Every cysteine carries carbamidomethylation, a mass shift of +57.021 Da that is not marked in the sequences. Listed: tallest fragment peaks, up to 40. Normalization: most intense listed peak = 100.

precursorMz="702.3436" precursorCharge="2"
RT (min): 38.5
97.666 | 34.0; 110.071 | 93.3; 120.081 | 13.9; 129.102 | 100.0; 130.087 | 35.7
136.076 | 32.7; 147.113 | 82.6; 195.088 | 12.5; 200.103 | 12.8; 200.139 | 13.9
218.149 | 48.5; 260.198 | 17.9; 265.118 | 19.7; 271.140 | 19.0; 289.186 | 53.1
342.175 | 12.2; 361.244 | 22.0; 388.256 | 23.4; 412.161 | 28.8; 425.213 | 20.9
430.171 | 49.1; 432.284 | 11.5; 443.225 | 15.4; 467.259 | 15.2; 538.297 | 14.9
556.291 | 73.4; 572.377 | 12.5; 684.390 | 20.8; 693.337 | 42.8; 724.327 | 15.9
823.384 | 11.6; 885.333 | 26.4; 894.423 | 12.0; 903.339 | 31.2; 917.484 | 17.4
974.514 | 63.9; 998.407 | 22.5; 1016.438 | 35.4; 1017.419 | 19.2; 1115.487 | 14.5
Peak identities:
mz,ion
147.113,y_1 +K
218.149,y_2 +A
289.186,y_3 +A
388.256,y_4 +V
572.377,y_6 +AL
917.484,y_9 +ETD
974.514,y_10 +G
556.291,y_11++ +H
430.171,b_3 +EYH
903.339,b_8
1016.438,b_9 +L
1115.487,b_10 +V
129.102,y_1-H2O
130.087,y_1-NH3
200.139,y_2-H2O
412.161,b_3-H2O
885.333,b_8-H2O
998.407,b_9-H2O
265.118,a_2
693.337,parent-H2O++
195.088,internal HG
110.071,Imm-H
136.076,Imm-Y
Candidate sequences:
- EYHGETDALVAAK (99%)
Theoretical neutral mass: 1402.6729 Da
Backbone bonds with an ion: 9 of 12
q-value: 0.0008
Stretches of unproven order: E1-Y2, E5-D7

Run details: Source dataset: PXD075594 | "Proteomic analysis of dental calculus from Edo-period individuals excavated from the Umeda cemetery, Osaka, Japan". Conditions of this sample: organism: Homo sapiens; material: dental calculus (archaeological). Protein cleavage by trypsin. Spectra from Q Exactive Plus, fragmentation method HCD.